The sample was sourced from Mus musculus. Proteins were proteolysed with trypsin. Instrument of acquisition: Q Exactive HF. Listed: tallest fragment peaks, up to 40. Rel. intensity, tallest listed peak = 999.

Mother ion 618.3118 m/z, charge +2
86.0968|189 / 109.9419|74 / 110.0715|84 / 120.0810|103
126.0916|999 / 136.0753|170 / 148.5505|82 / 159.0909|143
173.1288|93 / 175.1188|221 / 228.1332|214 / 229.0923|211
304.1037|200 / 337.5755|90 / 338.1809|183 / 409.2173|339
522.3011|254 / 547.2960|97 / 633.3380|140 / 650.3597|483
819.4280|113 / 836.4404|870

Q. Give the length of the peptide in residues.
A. A total of 10 residues.

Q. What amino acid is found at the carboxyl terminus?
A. Arginine, symbol R.

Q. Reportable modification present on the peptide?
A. Affirmative: acetylation on K4.

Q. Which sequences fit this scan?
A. GDGK[Acetyl]WQLAYR
Certainty: confident, 98%
Alternatives: nothing close

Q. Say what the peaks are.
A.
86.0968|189 immonium L/I / 109.9419|74 ? / 110.0715|84 ? / 120.0810|103 ?
126.0916|999 immonium K(ac)-NH3 / 136.0753|170 immonium Y / 148.5505|82 ? / 159.0909|143 immonium W
173.1288|93 ? / 175.1188|221 y(1)+ / 228.1332|214 int GK[Acetyl] / 229.0923|211 ?
304.1037|200 ? / 337.5755|90 ? / 338.1809|183 y(2)+ / 409.2173|339 y(3)+
522.3011|254 y(4)+ / 547.2960|97 ? / 633.3380|140 y(5)-NH3+ / 650.3597|483 y(5)+
819.4280|113 ? / 836.4404|870 y(6)+

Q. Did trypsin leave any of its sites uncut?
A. No, none.